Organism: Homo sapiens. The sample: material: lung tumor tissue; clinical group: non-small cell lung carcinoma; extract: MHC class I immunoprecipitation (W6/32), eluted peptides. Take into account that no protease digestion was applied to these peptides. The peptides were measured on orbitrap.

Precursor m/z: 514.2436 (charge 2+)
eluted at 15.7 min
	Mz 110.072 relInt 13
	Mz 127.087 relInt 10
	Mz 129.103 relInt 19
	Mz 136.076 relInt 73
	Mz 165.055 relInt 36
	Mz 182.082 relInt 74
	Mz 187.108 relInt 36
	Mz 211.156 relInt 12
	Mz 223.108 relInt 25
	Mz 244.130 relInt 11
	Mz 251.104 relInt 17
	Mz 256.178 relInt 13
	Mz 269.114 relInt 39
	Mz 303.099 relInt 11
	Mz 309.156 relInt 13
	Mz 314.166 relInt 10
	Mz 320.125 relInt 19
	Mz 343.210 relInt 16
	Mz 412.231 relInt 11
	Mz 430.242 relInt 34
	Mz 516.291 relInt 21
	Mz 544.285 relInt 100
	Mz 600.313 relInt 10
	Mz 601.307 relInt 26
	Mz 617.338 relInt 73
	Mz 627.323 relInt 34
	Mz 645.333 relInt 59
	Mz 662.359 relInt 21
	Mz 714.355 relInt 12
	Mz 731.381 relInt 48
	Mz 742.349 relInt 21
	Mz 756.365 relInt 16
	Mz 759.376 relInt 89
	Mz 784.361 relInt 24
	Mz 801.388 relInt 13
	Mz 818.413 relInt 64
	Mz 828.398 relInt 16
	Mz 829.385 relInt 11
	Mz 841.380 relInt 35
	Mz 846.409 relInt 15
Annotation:
544.285,b5
759.376,b7
182.082,y1
136.076,Imm-Y
617.338,a6
818.413,a8
645.333,b6
731.381,a7
269.114,y2
187.108,int VS
627.323,b6-H2O
430.242,b4
516.291,a5
742.349,b7-NH3
251.104,y2-H2O
343.210,b3
828.398,b8-H2O
846.409,b8
256.178,b2
829.385,b8-NH3
412.231,b4-H2O
314.166,b6-H2O^2
Proposed sequence: RVSSNTNSY 99%
Modifications: none
Molecular formula: C41H66N14O17
Calculated mass: 1026.4730 Da
Precursor error: -0.4 ppm
Bonds covered: 7 of 8
Organism: Homo sapiens